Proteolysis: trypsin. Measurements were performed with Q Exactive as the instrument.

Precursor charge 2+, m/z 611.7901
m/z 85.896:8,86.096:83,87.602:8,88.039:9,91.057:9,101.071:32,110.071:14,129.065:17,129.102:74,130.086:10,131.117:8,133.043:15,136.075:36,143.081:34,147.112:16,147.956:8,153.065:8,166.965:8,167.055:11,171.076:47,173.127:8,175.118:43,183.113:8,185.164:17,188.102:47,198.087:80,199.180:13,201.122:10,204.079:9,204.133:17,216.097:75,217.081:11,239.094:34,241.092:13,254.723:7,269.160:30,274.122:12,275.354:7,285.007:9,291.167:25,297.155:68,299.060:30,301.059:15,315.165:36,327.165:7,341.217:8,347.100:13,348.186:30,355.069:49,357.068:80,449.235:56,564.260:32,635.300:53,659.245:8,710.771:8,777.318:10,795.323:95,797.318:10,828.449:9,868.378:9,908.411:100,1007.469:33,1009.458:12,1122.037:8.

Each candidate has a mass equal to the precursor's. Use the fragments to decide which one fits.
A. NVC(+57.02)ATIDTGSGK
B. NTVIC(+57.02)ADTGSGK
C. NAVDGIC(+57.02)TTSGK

Selected: B, NTVIC(+57.02)ADTGSGK. The matched b and y ions number 7 for A, 12 for B and 3 for C.

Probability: 0.99
Annotated peaks: 86.096 imm L/I; 88.039 imm D; 129.102 y1-H2O; 130.086 y1-NH3; 133.043 imm C(cam); 147.112 y1; 173.127 int TV-CO; 183.113 int TV-H2O; 188.102 a2; 198.087 b2-H2O; 201.122 int TV; 204.133 y2; 216.097 b2; 217.081 int DT; 274.122 y6-NH3²⁺; 291.167 y3; 297.155 b3-H2O; 315.165 b3; 347.100 int C(+57.02)AD; 348.186 y4; 449.235 y5; 564.260 y6; 635.300 y7; 777.318 y8-H2O; 795.323 y8; 908.411 y9; 1007.469 y10